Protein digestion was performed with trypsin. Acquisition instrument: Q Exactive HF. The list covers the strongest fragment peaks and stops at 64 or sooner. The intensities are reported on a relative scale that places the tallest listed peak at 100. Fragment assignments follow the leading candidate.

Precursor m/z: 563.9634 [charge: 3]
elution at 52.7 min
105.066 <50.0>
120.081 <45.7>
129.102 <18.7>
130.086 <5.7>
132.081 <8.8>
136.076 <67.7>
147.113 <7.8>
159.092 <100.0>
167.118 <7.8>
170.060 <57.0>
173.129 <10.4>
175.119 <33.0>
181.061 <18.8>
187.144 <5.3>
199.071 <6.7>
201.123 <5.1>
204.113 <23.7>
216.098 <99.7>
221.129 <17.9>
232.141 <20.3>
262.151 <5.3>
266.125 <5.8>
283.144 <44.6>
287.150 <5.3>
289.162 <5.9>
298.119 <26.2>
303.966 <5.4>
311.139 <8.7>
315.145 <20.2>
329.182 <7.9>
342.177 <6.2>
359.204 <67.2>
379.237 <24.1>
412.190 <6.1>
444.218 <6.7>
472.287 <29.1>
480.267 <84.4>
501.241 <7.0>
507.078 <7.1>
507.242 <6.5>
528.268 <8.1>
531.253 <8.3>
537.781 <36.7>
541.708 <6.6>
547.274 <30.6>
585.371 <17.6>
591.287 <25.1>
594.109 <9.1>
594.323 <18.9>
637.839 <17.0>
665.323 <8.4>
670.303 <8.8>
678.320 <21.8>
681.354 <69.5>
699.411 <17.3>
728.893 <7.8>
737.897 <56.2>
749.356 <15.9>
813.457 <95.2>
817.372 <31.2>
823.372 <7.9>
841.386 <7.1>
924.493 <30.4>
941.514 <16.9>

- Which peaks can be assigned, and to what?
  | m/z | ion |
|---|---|
| 175.119 | y(1)+ |
| 199.071 | b(2)-NH3+ |
| 216.098 | b(2)+ |
| 329.182 | b(3)+ |
| 379.237 | y(6)++ |
| 480.267 | y(8)++ |
| 537.781 | y(9)++ |
| 594.323 | y(10)++ |
| 637.839 | y(11)++ |
| 681.354 | y(12)++ |
| 728.893 | y(13)-H2O++ |
| 737.897 | y(13)++ |
| 941.514 | y(8)-H2O+ |

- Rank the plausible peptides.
  1) SQISSIN[Deamidated]SDIEALRR	confident

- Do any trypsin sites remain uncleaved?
  Number missed: 1, directly after R14.

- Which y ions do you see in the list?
  y1, y6, y8, y9, y10, y11, y12 and y13.